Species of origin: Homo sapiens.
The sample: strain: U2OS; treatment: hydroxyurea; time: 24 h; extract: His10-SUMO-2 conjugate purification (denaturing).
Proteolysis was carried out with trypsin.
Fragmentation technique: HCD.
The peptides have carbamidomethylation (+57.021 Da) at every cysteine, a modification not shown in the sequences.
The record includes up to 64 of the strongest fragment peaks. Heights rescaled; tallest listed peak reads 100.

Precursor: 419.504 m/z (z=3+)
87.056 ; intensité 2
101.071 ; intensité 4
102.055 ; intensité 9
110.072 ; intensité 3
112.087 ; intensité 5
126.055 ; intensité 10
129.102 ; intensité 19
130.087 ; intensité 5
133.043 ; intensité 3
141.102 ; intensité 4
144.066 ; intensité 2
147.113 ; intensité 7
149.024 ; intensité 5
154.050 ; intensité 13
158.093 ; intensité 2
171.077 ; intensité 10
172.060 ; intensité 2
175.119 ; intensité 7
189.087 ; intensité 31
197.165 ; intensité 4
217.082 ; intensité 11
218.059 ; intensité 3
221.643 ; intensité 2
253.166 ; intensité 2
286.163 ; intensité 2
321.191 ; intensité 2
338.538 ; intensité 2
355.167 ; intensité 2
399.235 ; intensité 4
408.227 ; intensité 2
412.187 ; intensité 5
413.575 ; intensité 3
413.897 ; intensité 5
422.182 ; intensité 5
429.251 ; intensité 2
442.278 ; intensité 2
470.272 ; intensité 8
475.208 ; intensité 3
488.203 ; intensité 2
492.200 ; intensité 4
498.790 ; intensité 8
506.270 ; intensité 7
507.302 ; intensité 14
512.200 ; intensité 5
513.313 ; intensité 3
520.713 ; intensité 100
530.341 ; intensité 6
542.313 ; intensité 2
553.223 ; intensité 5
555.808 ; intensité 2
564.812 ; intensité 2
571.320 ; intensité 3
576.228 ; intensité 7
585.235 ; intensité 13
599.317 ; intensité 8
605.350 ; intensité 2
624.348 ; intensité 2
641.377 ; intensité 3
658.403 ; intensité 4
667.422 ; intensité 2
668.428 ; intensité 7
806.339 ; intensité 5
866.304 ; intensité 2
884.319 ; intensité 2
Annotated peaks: 175.119 [y1]; 422.182 [y3]; 553.223 [y4]; 355.167 [y5^2+]; 412.187 [y6^2+]; 492.200 [y7^2+]; 520.713 [y8^2+]; 585.235 [y9^2+]; 217.082 [b2]; 158.093 [y1-NH3]; 806.339 [y6-NH3]; 512.200 [y8-NH3^2+]; 576.228 [y9-H2O^2+]; 189.087 [a2]; 218.059 [GC internal]; 488.203 [GCNR internal]; 87.056 [imm(N)]; 102.055 [imm(E)]; 112.087 [imm(R-NH3)]; 133.043 [imm(C(cam))]
Likeliest peptide: SEGCNRMSCR
Probability correct: 99%
Monoisotopic mass: 1255.4856 Da
Protein match: E3 ubiquitin-protein ligase RNF216 (RNF216, Q9NWF9)